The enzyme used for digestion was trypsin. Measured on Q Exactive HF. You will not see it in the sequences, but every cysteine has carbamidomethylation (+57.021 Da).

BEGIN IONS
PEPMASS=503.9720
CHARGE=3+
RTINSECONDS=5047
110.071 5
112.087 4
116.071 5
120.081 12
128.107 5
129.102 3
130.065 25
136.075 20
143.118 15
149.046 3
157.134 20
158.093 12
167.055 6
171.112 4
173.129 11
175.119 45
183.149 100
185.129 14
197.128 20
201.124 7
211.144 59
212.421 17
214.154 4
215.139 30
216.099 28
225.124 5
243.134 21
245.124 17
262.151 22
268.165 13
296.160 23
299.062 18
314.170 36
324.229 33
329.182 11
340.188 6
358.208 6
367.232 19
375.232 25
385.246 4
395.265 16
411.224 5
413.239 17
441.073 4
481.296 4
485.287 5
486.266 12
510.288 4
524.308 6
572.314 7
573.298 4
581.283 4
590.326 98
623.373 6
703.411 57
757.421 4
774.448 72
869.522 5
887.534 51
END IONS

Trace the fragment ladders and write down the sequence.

Taking the precursor at m/z 503.9720 with its charge of 3+, we get a neutral mass of 1508.894 Da.

y series, read from the C-terminus, beginning at water plus a proton (19.018):
y1 175.119: +156.101 = R
y2 262.151: +87.032 = S
y3 375.232: +113.081 = L/I
y5 590.326: +215.094 = a gap that fits N + T, or Q + S (order open)
y6 703.411: +113.085 = L/I
y7 774.448: +71.037 = A
y8 887.534: +113.086 = L/I
Going from the last y ion to the whole peptide (MH+): 622.37 = an unassigned stretch

b series, N-terminal end first, starting from the mass of a proton (1.007):
b2 243.134: +242.127 = a gap that fits E + L/I, or K + N (order open)
b3 314.170: +71.036 = A
b4 413.239: +99.069 = V
b5 510.288: +97.049 = P
b6 623.373: +113.085 = L/I

Putting the steps together: <gap 242.127>AVPLLAL<gap 215.094>LSR. This is not a full sequence. Read L as L or I.

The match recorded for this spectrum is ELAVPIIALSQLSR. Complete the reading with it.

Gap 242.127 -> EL (242.127)
Gap 215.094 -> SQ (215.091)
The peptide's calculated mass is 1508.893 Da.

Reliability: confident
Peak assignments: 183.149 is int(PI-CO) | 590.326 is y5 | 774.448 is y7 | 211.144 is int(PI) | 703.411 is y6 | 887.534 is y8 | 175.119 is y1 | 314.170 is b3 | 324.229 is int(PII) | 215.139 is a2 | 216.099 is int(SQ) | 375.232 is y3 | 296.160 is b3-H2O | 262.151 is y2 | 243.134 is b2 | 157.134 is int(LA-CO) | 197.128 is int(VP) | 413.239 is b4 | 245.124 is y2-NH3 | 395.265 is int(PIIA) | 143.118 is int(AV-CO) | 185.129 is int(LA) | 268.165 is int(AVP) | 158.093 is y1-NH3 | 486.266 is y4-NH3 | 173.129 is int(LS-CO) | 329.182 is int(LSQ) | 572.314 is y5-H2O | 201.124 is int(LS) | 623.373 is b6 | 358.208 is y3-NH3 | 485.287 is y4-H2O | 869.522 is y8-H2O | 225.124 is b2-H2O | 385.246 is a4 | 573.298 is y5-NH3 | 510.288 is b5 | 171.112 is int(AV) | 757.421 is y7-NH3 | 112.087 is immonium R-NH3